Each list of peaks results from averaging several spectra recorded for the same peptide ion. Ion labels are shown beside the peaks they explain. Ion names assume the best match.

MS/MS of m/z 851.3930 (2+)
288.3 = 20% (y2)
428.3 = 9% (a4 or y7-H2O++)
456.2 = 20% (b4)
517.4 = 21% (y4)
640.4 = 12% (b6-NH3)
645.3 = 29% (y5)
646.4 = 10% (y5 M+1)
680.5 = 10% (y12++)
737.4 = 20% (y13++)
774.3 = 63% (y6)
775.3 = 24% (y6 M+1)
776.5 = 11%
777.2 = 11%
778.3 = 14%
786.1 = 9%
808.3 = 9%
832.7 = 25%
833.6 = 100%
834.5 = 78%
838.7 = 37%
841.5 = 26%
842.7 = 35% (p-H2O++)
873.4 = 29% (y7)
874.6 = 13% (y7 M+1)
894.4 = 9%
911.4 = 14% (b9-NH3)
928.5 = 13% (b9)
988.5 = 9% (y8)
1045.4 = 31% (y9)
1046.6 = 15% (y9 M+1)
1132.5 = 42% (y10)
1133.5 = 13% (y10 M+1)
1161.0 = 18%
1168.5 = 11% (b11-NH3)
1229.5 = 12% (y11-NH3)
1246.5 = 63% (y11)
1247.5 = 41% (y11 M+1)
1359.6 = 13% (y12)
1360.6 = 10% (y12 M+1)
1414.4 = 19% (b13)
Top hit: NNNINSGDVEQNDIR (confidence 0.99)
Theoretical neutral mass: 1700.7714 Da; Intensity explained: 64%; Stretches of unproven order: N12-D13, I14-R15

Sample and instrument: Taxon: Plasmodium falciparum. Fragmentation was carried out by CID. Expect fragment mass errors of up to 0.5 m/z.